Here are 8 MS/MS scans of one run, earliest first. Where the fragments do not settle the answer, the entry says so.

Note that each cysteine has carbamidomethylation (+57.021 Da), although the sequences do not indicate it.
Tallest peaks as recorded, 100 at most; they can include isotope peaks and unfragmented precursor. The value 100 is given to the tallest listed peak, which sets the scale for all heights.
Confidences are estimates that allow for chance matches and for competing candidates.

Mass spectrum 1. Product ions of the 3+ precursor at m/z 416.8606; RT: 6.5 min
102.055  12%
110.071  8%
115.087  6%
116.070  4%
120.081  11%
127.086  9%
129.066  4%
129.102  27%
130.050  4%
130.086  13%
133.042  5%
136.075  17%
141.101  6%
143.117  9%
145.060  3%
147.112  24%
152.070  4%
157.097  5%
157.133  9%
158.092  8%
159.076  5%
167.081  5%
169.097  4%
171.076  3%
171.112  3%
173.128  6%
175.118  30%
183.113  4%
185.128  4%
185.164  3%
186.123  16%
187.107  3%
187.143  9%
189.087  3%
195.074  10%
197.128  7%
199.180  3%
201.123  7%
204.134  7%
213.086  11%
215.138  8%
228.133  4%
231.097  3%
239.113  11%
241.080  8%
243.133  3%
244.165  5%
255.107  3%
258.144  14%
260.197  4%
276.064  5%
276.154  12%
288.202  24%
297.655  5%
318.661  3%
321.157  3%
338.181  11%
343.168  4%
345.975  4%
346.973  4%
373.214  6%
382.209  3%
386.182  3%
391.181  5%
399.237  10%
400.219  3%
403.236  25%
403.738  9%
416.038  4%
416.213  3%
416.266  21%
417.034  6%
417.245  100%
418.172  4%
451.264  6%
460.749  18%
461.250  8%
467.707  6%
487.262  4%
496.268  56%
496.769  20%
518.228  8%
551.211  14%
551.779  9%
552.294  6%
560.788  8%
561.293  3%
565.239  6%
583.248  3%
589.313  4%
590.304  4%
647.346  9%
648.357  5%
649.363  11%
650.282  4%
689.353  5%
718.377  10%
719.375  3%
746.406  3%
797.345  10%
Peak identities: 147.112 y1 +K, 276.154 y2 +E, 391.181 y3 +D, 551.211 y4 +C, 650.282 y5 +V, 797.345 y6 +F, 467.707 y7 2+ +H, 518.228 y8 2+ +T, 129.102 y1-H2O, 130.086 y1-NH3, 258.144 y2-H2O, 186.123 a2, 102.055 immonium E, 110.071 immonium H, 120.081 immonium F, 133.042 immonium C(cam)
Proposed sequence: NVTHFVCDEK [almost certain]
Chemical formula: C53H81N15O18S
Share of listed intensity explained: 21%
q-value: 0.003
Organism: Dictyostelium discoideum

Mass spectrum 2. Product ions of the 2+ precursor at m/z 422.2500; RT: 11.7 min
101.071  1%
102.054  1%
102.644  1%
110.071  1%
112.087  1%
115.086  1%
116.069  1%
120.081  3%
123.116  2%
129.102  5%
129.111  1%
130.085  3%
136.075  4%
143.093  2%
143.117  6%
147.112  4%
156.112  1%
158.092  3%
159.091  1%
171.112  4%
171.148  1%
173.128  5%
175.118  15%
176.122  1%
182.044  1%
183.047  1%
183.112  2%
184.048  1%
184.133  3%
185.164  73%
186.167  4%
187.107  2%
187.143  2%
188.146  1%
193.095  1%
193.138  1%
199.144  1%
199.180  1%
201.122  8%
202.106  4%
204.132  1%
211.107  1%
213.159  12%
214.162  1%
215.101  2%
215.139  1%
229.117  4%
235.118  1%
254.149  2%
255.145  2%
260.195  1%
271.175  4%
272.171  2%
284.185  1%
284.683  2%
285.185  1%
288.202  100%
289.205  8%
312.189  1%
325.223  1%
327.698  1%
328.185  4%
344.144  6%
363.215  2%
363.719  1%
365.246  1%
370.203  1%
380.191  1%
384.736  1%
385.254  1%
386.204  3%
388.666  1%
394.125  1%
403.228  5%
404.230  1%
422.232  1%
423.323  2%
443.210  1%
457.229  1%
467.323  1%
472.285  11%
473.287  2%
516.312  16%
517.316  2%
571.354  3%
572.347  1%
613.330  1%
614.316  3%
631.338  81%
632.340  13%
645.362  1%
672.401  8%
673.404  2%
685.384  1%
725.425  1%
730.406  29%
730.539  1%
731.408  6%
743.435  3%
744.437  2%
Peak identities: 147.112 y1 +K, 204.132 y2 +G, 403.228 y4 +QA, 516.312 y5 +L, 631.338 y6 +D, 730.406 y7 +V, 213.159 b2 +IV, 328.185 b3 +D, 129.102 y1-H2O, 130.085 y1-NH3, 187.107 y2-NH3, 386.204 y4-NH3, 613.330 y6-H2O, 614.316 y6-NH3, 185.164 a2, 201.122 internal DL-CO, 215.101 internal VD, 229.117 internal DL, 101.071 immonium Q, 186.167 a2 isotope, 214.162 b2 isotope, 404.230 y4 isotope, 517.316 y5 isotope, 632.340 y6 isotope, 731.408 y7 isotope
Proposed sequence: IVDLQAGK [about even]; LVIDDLR [about even]
More than one peptide fits the precursor and some of the fragments.

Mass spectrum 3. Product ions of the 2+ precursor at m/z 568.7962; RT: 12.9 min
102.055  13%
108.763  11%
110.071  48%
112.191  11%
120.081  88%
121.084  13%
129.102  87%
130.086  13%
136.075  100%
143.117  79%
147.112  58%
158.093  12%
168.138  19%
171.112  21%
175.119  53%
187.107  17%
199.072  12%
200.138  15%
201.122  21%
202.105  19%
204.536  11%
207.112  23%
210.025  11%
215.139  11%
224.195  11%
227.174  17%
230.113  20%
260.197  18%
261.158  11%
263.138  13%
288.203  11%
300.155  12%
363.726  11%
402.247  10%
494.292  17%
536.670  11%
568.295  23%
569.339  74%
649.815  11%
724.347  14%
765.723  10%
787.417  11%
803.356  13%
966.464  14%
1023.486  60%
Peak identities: 147.112 y1 +K, 260.197 y2 +L, 494.292 y4 +YA, 724.347 y6 +DD, 966.464 y8 +EI, 1023.486 y9 +G, 171.112 b2 +IG, 300.155 b3 +E, 129.102 y1-H2O, 130.086 y1-NH3, 143.117 a2, 102.055 immonium E, 136.075 immonium Y
Proposed sequence: IGEIDDYALK [highly likely]
Chemical formula: C51H81N11O18
Share of listed intensity explained: 44%
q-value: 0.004
Organism: Dictyostelium discoideum

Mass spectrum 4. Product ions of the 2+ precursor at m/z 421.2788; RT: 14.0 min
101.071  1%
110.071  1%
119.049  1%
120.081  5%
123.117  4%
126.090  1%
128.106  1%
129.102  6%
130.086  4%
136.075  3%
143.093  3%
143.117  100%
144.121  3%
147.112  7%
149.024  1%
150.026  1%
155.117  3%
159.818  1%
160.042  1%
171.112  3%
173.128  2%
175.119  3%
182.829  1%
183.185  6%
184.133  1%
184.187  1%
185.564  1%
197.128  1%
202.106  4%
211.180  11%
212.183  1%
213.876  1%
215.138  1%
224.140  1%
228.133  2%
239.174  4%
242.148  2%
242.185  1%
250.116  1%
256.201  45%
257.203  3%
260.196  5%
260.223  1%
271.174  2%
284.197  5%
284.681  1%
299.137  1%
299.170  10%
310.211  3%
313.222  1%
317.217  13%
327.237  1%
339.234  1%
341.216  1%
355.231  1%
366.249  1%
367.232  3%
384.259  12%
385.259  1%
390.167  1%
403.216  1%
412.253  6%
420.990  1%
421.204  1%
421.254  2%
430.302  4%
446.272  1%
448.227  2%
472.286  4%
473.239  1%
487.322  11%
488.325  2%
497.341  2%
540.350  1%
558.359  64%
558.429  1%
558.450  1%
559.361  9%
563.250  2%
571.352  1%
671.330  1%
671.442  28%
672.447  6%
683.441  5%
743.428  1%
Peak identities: none made
Proposed sequence: no confident match

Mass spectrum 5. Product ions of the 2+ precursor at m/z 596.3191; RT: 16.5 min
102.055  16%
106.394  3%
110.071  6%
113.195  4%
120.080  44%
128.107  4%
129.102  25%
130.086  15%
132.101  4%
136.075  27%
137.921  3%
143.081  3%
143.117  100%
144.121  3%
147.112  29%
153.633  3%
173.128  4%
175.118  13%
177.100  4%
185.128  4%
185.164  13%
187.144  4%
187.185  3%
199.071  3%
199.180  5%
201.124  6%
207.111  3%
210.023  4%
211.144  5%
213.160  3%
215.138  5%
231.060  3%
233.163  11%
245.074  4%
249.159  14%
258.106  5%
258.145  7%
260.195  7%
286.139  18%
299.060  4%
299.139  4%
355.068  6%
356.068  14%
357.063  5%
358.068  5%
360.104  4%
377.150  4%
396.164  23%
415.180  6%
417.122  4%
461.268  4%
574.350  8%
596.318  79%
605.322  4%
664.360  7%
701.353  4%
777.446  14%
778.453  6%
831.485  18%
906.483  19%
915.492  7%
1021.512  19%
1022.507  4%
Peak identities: none made
Proposed sequence: no peptide assigned

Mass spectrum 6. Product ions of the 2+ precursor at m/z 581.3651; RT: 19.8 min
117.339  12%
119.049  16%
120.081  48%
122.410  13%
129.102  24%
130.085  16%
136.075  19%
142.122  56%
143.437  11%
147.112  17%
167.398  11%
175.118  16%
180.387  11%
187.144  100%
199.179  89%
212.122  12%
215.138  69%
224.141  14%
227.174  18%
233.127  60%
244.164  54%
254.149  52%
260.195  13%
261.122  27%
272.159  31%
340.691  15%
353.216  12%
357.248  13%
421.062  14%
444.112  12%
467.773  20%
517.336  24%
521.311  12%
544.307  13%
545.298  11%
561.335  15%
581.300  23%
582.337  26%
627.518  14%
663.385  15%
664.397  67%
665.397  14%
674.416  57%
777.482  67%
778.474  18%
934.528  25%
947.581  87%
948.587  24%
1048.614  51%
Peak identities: 147.112 y1 +K, 260.195 y2 +I, 517.336 y5 +GSL, 664.397 y6 +F, 777.482 y7 +L, 947.581 y9 +GL, 215.138 b2 +IT, 272.159 b3 +G, 129.102 y1-H2O, 130.085 y1-NH3, 254.149 b3-H2O, 187.144 a2, 244.164 a3, 199.179 internal LL-CO, 227.174 internal LL, 120.081 immonium F, 665.397 y6 isotope, 948.587 y9 isotope
Proposed sequence: ITGLLFGSLIK [almost certain]
Chemical formula: C56H96N12O14
Share of listed intensity explained: 56%
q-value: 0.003
Organism: Dictyostelium discoideum

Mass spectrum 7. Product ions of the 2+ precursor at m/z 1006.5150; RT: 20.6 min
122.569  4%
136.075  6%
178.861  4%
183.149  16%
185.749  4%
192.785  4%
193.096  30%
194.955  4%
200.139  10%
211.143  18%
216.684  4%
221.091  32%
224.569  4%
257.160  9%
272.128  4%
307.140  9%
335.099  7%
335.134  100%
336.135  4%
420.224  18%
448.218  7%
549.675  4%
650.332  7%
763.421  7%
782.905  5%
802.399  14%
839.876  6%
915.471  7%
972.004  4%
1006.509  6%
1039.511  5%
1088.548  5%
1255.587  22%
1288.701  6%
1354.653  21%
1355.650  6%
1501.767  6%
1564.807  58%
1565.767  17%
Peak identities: 650.332 y6, 763.421 y7 +I, 1255.587 y11, 1354.653 y12 +V, 1564.807 y14 +PI, 782.905 y14 2+, 221.091 b2 +GY, 335.134 b3 +N, 448.218 b4 +I, 193.096 a2, 307.140 a3, 420.224 a4, 1006.509 precursor 2+, 183.149 internal IP-CO, 211.143 internal IP, 136.075 immonium Y, 336.135 b3 isotope, 1355.650 y12 isotope
Proposed sequence: GYNIPIVSEEFITESVSK [highly likely]
Chemical formula: C91H142N20O31
Share of listed intensity explained: 74%
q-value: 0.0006
Organism: Dictyostelium discoideum

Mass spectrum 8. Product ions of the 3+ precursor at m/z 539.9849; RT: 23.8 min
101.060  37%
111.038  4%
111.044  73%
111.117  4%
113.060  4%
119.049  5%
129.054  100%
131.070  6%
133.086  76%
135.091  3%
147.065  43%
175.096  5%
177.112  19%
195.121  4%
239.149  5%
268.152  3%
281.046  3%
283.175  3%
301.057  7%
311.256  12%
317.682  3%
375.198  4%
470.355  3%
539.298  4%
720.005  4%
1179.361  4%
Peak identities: none made
Proposed sequence: not identified

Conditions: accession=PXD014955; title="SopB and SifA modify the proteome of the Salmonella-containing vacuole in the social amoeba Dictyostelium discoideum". The study covers Dictyostelium discoideum and Salmonella enterica subsp. enterica serovar Typhimurium str. 14028S. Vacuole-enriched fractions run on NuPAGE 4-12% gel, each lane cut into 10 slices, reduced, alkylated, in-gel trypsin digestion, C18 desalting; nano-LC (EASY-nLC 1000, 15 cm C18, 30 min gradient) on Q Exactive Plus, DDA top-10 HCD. Sample details: fraction: gel slice 2. Peptides were produced with trypsin as the protease. Peptides were fragmented with HCD.